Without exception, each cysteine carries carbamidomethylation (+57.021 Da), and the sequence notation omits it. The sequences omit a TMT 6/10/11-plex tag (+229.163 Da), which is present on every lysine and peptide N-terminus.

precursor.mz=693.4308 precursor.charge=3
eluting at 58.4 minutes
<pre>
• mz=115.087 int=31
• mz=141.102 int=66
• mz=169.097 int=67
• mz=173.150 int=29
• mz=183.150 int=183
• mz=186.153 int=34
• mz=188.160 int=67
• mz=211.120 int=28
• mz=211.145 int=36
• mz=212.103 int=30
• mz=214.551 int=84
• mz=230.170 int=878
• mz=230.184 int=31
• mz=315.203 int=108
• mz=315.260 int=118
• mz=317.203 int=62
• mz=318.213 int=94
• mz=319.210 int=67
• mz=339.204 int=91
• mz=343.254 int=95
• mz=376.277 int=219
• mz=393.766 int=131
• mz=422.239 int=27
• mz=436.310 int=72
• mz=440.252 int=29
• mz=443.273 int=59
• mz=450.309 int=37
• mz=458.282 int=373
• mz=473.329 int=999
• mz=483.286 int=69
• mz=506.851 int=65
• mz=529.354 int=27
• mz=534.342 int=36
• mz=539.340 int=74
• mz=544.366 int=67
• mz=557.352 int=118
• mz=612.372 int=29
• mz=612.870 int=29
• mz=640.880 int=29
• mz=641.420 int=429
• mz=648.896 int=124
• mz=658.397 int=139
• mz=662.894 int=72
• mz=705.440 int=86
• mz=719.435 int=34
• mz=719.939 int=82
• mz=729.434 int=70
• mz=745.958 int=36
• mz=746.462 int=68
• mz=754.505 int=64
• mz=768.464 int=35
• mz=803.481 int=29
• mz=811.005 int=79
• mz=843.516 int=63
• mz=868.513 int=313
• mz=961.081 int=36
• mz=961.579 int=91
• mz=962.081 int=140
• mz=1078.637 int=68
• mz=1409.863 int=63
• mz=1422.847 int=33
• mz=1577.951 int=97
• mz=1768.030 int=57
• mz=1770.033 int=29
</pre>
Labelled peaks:
internal PA-CO: 141.102
internal PA: 169.097
internal PI-CO: 183.150
internal PI: 211.145
whole tag: 230.170
a1: 315.260
internal PIQ: 339.204
b1: 343.254
y1: 376.277
internal PIQT: 440.252
b6(2+): 443.273
b2: 458.282
y2: 473.329
b7-NH3(2+): 483.286
a3: 529.354
b3-H2O: 539.340
y3: 544.366
b3: 557.352
b9(2+): 612.372
b9(2+) M+1: 612.870
y4: 641.420
b4: 658.397
b10(2+): 662.894
b11(2+): 719.435
b5: 729.434
y5: 754.505
b13(2+): 803.481
y13(2+): 811.005
y14(2+): 868.513
b8-NH3: 1078.637
Plausible peptides: {"LDVTARPIQTLPAPK": 0.99}
Modifications: only the fixed ones; Calculated monoisotopic mass: 2077.2665 Da; Precursor error: +2.0 ppm; Explained intensity: 70%; Cleavages seen: 12 of 14; From protein: Myotilin (Myot, Q9JIF9); Residues: 436-450; Protein's organism: Mus musculus; Neutral mass: 2077.271 Da; Order not fixed by the main ion series: P7-Q9

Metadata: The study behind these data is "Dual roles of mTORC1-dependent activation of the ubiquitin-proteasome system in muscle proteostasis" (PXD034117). This one is from Mus musculus. Recorded for this sample: material: skeletal muscle. Protein digestion was performed with trypsin. Run on Q Exactive HF.